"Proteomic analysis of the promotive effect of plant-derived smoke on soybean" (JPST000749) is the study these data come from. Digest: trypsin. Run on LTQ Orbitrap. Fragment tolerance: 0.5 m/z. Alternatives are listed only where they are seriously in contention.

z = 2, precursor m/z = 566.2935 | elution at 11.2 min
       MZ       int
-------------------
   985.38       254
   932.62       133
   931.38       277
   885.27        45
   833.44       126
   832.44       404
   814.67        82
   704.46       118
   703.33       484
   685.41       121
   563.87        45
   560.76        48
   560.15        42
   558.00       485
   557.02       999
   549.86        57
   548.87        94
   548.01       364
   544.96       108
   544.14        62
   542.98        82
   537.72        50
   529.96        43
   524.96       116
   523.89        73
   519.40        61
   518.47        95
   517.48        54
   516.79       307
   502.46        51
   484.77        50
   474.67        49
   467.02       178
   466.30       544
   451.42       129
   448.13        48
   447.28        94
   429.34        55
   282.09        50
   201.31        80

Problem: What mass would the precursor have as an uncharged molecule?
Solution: First m/z − 1.00728, then × 2: 1130.572 Da.

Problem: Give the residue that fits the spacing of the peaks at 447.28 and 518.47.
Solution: The difference is 71.19, which corresponds to alanine (A), residue mass 71.04.

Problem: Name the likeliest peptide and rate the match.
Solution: VTVEGQAYHK
Posterior probability: 99%

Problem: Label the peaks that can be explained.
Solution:
| m/z | ion |
|---|---|
| 201.31 | b2 |
| 282.09 | b3-H2O |
| 447.28 | y3 |
| 466.30 | y8^2 |
| 516.79 | y9^2 |
| 518.47 | y4 |
| 557.02 | precursor-H2O^2 |
| 685.41 | b7 |
| 703.33 | y6 |
| 704.46 | y6 isotope |
| 832.44 | y7 |
| 833.44 | y7 isotope |
| 931.38 | y8 |
| 985.38 | b9 |

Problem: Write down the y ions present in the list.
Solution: y3, y4, y6, y7, y8 and y9.